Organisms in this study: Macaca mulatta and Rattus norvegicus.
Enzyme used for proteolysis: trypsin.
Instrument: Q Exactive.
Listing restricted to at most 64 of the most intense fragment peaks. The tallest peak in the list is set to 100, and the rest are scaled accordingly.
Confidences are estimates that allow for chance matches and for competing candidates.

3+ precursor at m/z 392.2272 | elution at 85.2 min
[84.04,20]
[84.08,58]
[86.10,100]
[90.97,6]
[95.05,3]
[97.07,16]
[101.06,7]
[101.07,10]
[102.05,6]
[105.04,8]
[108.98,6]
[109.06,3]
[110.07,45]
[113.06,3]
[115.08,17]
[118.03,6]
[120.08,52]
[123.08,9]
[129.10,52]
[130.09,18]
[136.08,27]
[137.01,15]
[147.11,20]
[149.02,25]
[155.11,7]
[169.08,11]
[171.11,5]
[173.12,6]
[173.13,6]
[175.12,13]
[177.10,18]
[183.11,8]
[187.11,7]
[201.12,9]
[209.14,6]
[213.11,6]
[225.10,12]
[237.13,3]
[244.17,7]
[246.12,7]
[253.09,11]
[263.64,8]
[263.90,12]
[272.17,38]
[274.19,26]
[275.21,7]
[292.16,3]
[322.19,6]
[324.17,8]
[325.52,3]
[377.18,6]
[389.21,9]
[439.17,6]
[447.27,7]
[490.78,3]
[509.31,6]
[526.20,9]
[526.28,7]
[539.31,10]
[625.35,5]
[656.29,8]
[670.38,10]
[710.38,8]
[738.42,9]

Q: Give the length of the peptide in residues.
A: The peptide has 10 residues.

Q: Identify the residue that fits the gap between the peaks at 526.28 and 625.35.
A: The gap is 99.07, which matches valine (V), residue mass 99.07.

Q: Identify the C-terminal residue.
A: R, arginine.

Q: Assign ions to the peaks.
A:
mz,ion
175.12,y1 +R
274.19,y2 +V
389.21,y3 +D
526.28,y4 +H
263.64,y4++
625.35,y5 +V
738.42,y6 +L
325.52,y8+++ +HV
201.12,b2 +LS
183.11,b2-H2O
173.13,a2
324.17,internal SHV
86.10,L/I immonium
110.07,H immonium

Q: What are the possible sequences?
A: LSHVLVHDVR (almost certain)